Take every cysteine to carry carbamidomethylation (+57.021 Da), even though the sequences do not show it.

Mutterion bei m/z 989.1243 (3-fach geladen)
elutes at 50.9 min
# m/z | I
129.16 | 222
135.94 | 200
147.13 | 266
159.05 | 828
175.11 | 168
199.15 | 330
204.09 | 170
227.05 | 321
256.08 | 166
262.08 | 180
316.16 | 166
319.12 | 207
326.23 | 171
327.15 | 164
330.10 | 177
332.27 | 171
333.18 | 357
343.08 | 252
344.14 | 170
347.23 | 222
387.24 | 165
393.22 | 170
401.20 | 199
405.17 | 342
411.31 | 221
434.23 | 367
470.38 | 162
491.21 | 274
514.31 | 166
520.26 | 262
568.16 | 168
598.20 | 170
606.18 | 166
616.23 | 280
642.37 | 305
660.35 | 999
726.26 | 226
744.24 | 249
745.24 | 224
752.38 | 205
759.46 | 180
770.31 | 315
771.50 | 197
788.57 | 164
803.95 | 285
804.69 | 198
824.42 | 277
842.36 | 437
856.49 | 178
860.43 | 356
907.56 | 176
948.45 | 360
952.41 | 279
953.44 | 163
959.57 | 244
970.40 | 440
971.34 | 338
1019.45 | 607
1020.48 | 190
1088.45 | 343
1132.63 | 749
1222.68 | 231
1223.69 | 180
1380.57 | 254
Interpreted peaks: {"660.35": "y6", "1132.63": "y10", "1019.45": "y9", "842.36": "b7-H2O", "434.23": "y4", "948.45": "y8", "860.43": "b7", "1088.45": "b9", "642.37": "y6-H2O", "616.23": "b5", "147.13": "y1", "959.57": "b8", "347.23": "y3", "129.16": "b2++ or y1-H2O", "804.69": "b13++", "1020.48": "y9 13C"}
Peptide: KKTEEEDVECEDDLILACQPESSLK, 99%
Mods: only the fixed ones | Molecular formula: C122H201N31O50S2 | Theoretical neutral mass: 2964.3580 Da | Precursor mass error: -2.3 ppm | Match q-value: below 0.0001 | Protein: Protein IMPACT (IMPACT, Q9P2X3) | Position in protein: 128-152 | Protein's organism: Homo sapiens | Stretches of unproven order: K1-E5, E6-D7, C10-D13, C18-Q19, P20-E21, S23-L24

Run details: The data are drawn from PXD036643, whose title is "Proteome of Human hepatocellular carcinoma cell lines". The biological material was derived from Homo sapiens. Digest: trypsin. The instrument was Q Exactive HF, and the fragmentation method was HCD. Fragment masses are of low resolution, good to about 0.5 m/z.